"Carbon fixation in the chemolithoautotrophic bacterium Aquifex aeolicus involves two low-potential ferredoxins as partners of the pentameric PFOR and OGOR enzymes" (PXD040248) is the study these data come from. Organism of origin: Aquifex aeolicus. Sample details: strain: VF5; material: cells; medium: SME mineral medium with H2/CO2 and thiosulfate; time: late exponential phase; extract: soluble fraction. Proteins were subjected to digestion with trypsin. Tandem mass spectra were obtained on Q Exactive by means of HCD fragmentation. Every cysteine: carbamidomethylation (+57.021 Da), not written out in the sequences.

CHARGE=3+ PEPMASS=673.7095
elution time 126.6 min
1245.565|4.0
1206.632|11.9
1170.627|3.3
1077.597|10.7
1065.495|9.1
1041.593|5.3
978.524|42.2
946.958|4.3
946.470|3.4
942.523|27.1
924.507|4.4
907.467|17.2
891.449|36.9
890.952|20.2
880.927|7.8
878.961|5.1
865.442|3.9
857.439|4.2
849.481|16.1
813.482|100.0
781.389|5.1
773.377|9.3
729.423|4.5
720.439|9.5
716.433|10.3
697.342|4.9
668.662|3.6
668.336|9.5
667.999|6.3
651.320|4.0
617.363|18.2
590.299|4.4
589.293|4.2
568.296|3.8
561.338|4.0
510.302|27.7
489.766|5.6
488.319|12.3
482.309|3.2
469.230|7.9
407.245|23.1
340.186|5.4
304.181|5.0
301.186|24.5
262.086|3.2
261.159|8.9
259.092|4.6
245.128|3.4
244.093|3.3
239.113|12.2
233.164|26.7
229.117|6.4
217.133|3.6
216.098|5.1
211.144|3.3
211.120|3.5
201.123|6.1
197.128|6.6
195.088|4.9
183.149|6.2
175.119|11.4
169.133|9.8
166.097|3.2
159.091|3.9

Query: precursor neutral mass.
M = (m/z − 1.00728) × 3 = 2018.107 Da.

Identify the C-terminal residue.
Arginine, R.

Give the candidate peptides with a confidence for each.
1) KGNPIPIEEVEPVESILR (near certain)

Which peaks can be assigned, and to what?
[(169.133, "int(PV-CO)"), (175.119, "y1"), (183.149, "int(PI-CO)"), (197.128, "int(PV)"), (201.123, "int(SI)"), (211.144, "int(PI)"), (229.117, "int(EV)"), (259.092, "int(EE)"), (304.181, "b6²⁺"), (340.186, "int(PIE)"), (407.245, "y7²⁺"), (469.230, "int(PIEE)"), (482.309, "a5"), (488.319, "y4"), (489.766, "b9²⁺"), (510.302, "b5"), (568.296, "int(PIEEV)"), (617.363, "y5"), (697.342, "int(PIEEVE)"), (716.433, "y6"), (720.439, "b7"), (813.482, "y7"), (849.481, "b8"), (924.507, "y8-H2O"), (942.523, "y8"), (978.524, "b9"), (1041.593, "y9"), (1077.597, "b10"), (1170.627, "y10"), (1206.632, "b11")]

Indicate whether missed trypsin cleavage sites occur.
No cut occurred after K1, so the count is 1.